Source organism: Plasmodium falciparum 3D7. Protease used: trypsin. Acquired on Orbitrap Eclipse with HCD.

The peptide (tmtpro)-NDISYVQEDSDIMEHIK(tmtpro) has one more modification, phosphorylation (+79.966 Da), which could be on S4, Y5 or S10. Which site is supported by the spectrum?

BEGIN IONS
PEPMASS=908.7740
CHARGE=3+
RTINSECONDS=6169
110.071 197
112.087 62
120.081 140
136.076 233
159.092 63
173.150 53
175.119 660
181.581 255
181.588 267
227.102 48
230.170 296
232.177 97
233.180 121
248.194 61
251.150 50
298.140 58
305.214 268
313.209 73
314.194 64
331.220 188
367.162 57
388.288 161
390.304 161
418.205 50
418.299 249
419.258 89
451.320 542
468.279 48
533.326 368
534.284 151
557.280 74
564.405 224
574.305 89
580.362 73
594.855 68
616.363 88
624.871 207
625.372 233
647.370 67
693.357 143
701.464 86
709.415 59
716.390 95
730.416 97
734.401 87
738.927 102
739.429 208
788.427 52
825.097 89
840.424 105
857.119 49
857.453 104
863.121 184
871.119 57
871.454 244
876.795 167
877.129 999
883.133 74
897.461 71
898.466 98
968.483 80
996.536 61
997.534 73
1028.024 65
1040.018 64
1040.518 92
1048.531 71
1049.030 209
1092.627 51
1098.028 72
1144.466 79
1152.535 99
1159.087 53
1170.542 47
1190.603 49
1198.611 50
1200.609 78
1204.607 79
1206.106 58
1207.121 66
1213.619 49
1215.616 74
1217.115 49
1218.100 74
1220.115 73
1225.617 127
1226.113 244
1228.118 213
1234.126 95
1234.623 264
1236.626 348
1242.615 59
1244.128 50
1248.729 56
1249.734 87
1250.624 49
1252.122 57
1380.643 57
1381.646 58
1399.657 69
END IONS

Evidence: b5 at 897.461 and b6 at 996.536. Fits S10. Does not fit Y5. What is seen for b4 at 734.401, b5 at 897.461 and b6 at 996.536 fits S10 and does not fit S4. S10 bears the modification, and the peptide is (tmtpro)-NDISYVQEDS(ph)DIMEHIK(tmtpro).

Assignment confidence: highly likely
Fragment assignments: 110.071 is imm H | 136.076 is imm Y | 305.214 is whole tag | 419.258 is b1 | 451.320 is y1 | 534.284 is b2 | 564.405 is y2 | 647.370 is b3 | 701.464 is y3 | 716.390 is b4-H2O | 734.401 is b4 | 897.461 is b5 | 996.536 is b6 | 997.534 is b6 13C